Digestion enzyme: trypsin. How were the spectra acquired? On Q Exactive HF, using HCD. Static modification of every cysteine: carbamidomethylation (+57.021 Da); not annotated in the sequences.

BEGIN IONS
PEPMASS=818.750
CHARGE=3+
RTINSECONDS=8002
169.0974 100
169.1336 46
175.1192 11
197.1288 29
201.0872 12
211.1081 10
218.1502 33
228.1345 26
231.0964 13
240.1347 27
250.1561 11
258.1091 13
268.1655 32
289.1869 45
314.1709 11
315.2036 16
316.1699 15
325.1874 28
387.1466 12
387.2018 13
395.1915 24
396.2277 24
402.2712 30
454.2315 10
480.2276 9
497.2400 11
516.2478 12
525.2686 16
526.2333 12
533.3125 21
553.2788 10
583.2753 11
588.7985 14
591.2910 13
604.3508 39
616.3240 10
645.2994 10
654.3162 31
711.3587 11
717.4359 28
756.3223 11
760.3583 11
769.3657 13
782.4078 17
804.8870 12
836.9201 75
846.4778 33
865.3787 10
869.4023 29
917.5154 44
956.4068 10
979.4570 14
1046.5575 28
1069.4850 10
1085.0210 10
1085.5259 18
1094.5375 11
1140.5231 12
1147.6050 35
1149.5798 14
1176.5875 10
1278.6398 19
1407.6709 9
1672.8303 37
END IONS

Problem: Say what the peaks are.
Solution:
169.0974  b2
169.1336  internal PV-CO
197.1288  internal PV
201.0872  internal AE
218.1502  y2
228.1345  internal VQ
231.0964  internal TE
250.1561  b3-H2O
258.1091  internal QE
268.1655  b3
289.1869  y3
314.1709  internal AEI
316.1699  internal IAM
325.1874  internal PVQ
395.1915  internal PPAE
396.2277  b4
402.2712  y4
454.2315  internal PVQE
525.2686  b5
526.2333  internal PPAEM
533.3125  y5
583.2753  internal PVQEE
588.7985  b11 2+
604.3508  y6
654.3162  b6
717.4359  y7
760.3583  b14-H2O 2+
769.3657  b14 2+
782.4078  b7
804.8870  b15 2+
836.9201  y16 2+
846.4778  y8
869.4023  b16 2+
917.5154  y9
1046.5575  y10
1085.5259  y20-NH3 2+
1147.6050  y11
1176.5875  b11
1278.6398  y12
1672.8303  y16

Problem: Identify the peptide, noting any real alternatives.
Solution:
1) APVQEEKPPAEMTEAEIAMLAAK - 99%

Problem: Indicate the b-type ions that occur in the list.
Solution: b2, b3, b4, b5, b6, b7, b11, b14, b15 and b16.

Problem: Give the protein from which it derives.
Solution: Troponin T (mup-2, Q27371, Caenorhabditis elegans), residues 49 to 71.

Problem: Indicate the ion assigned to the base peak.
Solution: Peak at m/z 169.0974, assigned b2: the first 2 residues (AP), charge 1+.

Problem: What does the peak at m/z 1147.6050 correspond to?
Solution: Ion: y11. m/z: 1147.6050. Corresponds to the last 11 residues (TEAEIAMLAAK), charge 1+.